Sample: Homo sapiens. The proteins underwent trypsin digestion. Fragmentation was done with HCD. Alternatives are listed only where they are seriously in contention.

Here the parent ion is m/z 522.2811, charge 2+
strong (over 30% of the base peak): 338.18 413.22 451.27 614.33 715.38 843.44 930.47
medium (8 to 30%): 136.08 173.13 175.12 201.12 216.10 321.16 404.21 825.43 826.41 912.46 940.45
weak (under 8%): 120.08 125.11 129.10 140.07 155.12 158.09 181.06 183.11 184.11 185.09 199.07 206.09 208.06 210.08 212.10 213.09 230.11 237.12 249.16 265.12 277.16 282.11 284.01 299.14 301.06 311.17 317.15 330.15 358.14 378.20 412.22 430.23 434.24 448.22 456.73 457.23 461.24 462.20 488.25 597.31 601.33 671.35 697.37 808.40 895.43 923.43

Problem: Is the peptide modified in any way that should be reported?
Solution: Nope.

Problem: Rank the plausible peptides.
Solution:
1. LSQTYLYR: confident, 99%

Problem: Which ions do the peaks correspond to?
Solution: y5 715.38, y7 930.47, y4 614.33, y6 843.44, y6-18^2+ 413.22, y2 338.18, y3 451.27, y1 175.12, y6-17 826.41, a2 173.13, y7-18 912.46, imm. Y 136.08, b2 201.12, SQ internal 216.10, y6-18 825.43, y2-17 321.16, YL-28 internal 249.16, b3-18 311.17, y7-18^2+ 456.73, y7-17^2+ 457.23, QT-18 internal 212.10, y3-17 434.24, QT internal 230.11, y5-18 697.37, y1-17 158.09, TY internal 265.12, SQT-18 internal 299.14, b2-18 183.11, SQT internal 317.15, YL internal 277.16, TY-28 internal 237.12, b4 430.23, TYL internal 378.20, b4-18 412.22, y4-17 597.31

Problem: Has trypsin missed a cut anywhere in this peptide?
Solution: Count: 0.